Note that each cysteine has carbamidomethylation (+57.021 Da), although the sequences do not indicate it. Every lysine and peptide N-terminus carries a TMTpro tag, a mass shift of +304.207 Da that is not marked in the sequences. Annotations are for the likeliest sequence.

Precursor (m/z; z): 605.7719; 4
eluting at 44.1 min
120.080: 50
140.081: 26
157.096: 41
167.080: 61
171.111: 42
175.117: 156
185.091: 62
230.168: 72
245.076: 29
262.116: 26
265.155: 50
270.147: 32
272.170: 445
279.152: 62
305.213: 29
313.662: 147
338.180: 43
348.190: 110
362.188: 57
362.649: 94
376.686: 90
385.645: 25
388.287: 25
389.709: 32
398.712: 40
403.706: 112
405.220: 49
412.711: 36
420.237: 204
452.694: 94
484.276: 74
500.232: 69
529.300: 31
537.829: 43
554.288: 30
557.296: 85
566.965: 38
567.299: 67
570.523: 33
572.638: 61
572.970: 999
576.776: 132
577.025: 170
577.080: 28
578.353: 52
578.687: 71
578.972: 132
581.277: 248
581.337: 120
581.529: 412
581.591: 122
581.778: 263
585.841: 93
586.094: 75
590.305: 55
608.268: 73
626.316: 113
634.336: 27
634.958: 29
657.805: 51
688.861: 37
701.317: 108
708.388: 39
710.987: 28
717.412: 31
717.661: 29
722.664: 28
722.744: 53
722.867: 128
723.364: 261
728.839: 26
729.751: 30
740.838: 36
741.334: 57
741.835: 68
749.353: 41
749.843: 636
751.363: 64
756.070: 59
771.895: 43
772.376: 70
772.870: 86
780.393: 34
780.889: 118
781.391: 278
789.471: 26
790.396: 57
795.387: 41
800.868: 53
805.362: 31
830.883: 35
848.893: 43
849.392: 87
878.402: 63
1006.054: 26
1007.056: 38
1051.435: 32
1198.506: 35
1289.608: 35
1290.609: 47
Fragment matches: y1 175.117, y2 338.180, y5++ 376.686, y9++ 608.268, y10++ 657.805, y11++ 701.317, y12++ 749.843, y12+++ 500.232, y14++ 848.893, b1 420.237, b2 557.296, b2++ 279.152, b3++ 362.649, y8-NH3 1051.435, y9-NH3 1198.506, y12-H2O++ 740.838, y12-NH3++ 741.334, b2-H2O++ 270.147, b3-H3PO4 626.316, b3-H3PO4++ 313.662, b4-H3PO4 723.364, b4-H3PO4++ 362.188, b5-H3PO4++ 412.711, b5-H2O++ 452.694, b8-H3PO4++ 554.288, a2 529.300, parent-H3PO4++++ 581.277, Imm-F 120.080, whole tag 305.213, parent-H3PO4++++ iso1 581.529, parent-H3PO4++++ iso2 581.778, y12-NH3++ iso1 741.835, y14++ iso1 849.392
Call: DHS(+79.97)PTPSVFNSDEERYR
Posterior probability: 0.99
Molecular formula: C94[13C]7H152N27[15N]2O38P; Precursor mass error: -7.5 ppm; Bonds covered: 10 of 16; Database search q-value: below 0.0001; Observed mass: 2419.058 Da; Order not fixed by the main ion series: P4-T5, F9-D12, E13-R15

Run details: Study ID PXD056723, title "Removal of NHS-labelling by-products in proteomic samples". The study covers Homo sapiens and Bos taurus. Sample conditions: strain: Expi293; material: cell line tryptic peptides; treatment: pooled quench conditions; extract: phosphopeptide enriched (Zr IMAC); pooled channels: Tris, hydroxylamine, methylamine quench. Protein cleavage by trypsin. The measurements used Orbitrap Ascend as the mass spectrometer and HCD for fragmentation.